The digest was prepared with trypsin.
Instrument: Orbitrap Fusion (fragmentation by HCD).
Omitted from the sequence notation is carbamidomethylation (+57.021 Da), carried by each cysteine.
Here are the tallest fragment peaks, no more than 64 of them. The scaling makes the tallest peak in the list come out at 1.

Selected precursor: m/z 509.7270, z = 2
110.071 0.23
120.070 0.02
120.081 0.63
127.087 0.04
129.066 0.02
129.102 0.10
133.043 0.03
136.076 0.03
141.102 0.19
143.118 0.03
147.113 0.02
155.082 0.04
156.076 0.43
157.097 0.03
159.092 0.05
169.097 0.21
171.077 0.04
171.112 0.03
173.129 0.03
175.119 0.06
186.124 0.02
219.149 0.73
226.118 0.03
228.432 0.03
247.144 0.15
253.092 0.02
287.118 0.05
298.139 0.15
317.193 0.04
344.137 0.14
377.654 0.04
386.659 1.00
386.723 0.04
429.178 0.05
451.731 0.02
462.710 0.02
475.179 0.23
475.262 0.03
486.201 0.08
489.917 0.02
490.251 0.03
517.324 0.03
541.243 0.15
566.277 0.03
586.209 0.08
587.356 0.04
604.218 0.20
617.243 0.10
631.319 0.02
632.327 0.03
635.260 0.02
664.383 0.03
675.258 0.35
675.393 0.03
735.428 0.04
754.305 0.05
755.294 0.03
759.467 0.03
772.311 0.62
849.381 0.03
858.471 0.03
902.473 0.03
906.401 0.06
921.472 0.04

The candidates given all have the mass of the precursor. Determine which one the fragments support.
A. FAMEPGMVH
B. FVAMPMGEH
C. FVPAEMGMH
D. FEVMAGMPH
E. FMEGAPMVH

Answer: C
In terms of matched b and y ions, the counts are 1 for A, 4 for B, 9 for C, 1 for D and 1 for E.

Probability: 99%
Peak annotations: 110.071 = imm H | 120.081 = imm F | 141.102 = int. PA-CO | 156.076 = y1 | 169.097 = int. PA | 219.149 = a2 | 247.144 = b2 | 287.118 = y2 | 298.139 = int. PAE | 344.137 = y3 | 377.654 = y7-H2O(2+) | 386.659 = y7(2+) | 429.178 = int. PAEM | 475.179 = y4 | 486.201 = int. PAEMG | 586.209 = y5-H2O | 604.218 = y5 | 617.243 = int. PAEMGM | 675.258 = y6 | 754.305 = y7-H2O | 772.311 = y7